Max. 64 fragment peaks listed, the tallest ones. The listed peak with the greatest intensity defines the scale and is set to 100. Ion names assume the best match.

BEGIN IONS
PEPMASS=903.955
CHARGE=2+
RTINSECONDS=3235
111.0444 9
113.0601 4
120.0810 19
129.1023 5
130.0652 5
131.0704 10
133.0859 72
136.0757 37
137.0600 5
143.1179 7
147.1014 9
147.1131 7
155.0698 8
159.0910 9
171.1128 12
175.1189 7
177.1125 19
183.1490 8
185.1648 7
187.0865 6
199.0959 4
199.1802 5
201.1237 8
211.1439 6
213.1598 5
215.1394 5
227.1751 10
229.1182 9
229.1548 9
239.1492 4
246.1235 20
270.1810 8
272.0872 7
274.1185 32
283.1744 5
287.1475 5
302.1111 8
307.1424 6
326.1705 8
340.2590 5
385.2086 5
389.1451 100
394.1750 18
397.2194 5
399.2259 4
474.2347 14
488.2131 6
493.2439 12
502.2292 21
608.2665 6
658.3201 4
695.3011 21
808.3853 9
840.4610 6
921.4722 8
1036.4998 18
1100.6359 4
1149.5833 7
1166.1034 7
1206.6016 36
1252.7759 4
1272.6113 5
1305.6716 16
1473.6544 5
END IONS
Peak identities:
389.1451 → b3
1206.6016 → y11
274.1185 → b2
695.3011 → y6
502.2292 → b4
246.1235 → a2
1036.4998 → y9
394.1750 → y3
1305.6716 → y12
474.2347 → a4
493.2439 → y4
171.1128 → internal GI
227.1751 → internal LI
229.1182 → internal DI
808.3853 → y7
159.0910 → immonium W
270.1810 → internal IVG
921.4722 → y8
201.1237 → internal IS
302.1111 → internal WD
1149.5833 → y10
147.1131 → y1
143.1179 → internal GI-CO
185.1648 → internal IV-CO
608.2665 → y5
307.1424 → y2
385.2086 → internal DIVG
129.1023 → y1-H2O
213.1598 → internal IV
199.1802 → internal LI-CO
399.2259 → internal GIDL
658.3201 → b6
Sequence: SWDIVGIDLISDVSC[+57.0215]K
Confidence in the match: firm, 98%
Mods: carbamidomethylation on C15; Molecular formula: C79H127N19O27S; Calculated monoisotopic mass: 1805.8870 Da; Cleavages seen: 14 of 15; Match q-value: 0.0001; Precursor neutral mass: 1805.895 Da; Stretches of unproven order: S1-W2

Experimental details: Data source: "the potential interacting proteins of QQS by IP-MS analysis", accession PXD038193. Species of origin: Arabidopsis thaliana. The sample: material: anthers; time: flower stage 12-15; genotype: QQS overexpression (35S:QQS-Flag); extract: anti-FLAG immunoprecipitation. The enzyme used for digestion was trypsin. Instrument used: LTQ. Fragmentation used: HCD.